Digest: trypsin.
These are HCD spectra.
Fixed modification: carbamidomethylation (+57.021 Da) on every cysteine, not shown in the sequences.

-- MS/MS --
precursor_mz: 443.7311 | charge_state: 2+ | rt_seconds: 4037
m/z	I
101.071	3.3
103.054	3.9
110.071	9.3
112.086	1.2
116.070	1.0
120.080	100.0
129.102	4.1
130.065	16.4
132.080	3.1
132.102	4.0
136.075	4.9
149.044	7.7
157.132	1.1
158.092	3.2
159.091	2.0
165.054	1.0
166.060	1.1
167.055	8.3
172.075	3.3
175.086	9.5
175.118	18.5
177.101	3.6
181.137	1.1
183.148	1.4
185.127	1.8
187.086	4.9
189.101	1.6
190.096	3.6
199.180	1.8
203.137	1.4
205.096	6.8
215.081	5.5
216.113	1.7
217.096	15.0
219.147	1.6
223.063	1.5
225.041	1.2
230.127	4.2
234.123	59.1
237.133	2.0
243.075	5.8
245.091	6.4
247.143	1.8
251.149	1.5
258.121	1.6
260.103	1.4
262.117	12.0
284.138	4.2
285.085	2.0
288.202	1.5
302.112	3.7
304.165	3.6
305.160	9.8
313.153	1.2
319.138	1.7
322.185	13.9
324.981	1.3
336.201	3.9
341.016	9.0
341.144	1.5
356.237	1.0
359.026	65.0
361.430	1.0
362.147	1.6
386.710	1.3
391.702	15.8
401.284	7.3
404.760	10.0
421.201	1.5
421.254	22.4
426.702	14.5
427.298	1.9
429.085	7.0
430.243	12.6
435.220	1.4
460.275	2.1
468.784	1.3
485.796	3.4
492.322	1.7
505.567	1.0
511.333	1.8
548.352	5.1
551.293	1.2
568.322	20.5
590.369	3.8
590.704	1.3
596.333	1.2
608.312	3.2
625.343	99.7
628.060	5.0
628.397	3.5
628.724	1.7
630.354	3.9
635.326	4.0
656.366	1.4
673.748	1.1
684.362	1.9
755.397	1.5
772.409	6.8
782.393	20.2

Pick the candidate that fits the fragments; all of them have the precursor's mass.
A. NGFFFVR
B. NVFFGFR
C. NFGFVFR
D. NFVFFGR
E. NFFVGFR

C, peptide NFGFVFR. Matched fragment ions of the b and y series: 7 for A, 4 for B, 9 for C, 5 for D and 6 for E.

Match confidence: 99%
Annotation: 175.118: y1 | 322.185: y2 | 421.254: y3 | 568.322: y4 | 625.343: y5 | 772.409: y6 | 386.710: y6++ | 262.117: b2 | 319.138: b3 | 158.092: y1-NH3 | 305.160: y2-NH3 | 551.293: y4-NH3 | 608.312: y5-NH3 | 245.091: b2-NH3 | 302.112: b3-NH3 | 234.123: a2 | 435.220: p-NH3++ | 177.101: int(FG-CO) | 205.096: int(FG) | 219.147: int(FV-CO) | 247.143: int(FV) | 304.165: int(GFV) | 112.086: immonium R-NH3 | 120.080: immonium F